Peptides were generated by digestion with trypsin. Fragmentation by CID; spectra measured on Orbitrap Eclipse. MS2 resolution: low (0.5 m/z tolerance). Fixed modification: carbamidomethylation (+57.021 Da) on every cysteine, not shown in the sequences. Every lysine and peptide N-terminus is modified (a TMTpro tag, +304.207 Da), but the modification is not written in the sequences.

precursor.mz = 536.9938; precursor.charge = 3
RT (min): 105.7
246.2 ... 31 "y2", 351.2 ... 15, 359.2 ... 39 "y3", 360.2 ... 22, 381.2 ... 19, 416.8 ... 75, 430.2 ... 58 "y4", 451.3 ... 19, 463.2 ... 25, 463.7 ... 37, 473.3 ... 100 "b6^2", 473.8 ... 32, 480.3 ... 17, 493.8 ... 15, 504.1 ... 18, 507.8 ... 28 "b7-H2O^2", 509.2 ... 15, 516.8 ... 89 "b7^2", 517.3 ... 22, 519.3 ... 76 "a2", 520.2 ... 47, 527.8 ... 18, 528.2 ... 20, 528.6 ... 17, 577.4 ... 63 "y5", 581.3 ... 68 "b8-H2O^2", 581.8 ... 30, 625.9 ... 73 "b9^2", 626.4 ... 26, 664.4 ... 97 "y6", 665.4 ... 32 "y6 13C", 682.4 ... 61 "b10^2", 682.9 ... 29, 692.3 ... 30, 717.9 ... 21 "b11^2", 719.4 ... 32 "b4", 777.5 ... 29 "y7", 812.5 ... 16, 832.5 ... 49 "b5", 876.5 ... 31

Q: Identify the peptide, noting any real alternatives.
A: IETALLSFALAR (prob. 0.99)

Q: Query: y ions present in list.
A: y2, y3, y4, y5, y6 and y7.

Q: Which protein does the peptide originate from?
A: Long-chain-fatty-acid--CoA ligase (KY5_3549, A0A291QAP2), residues 83 to 94.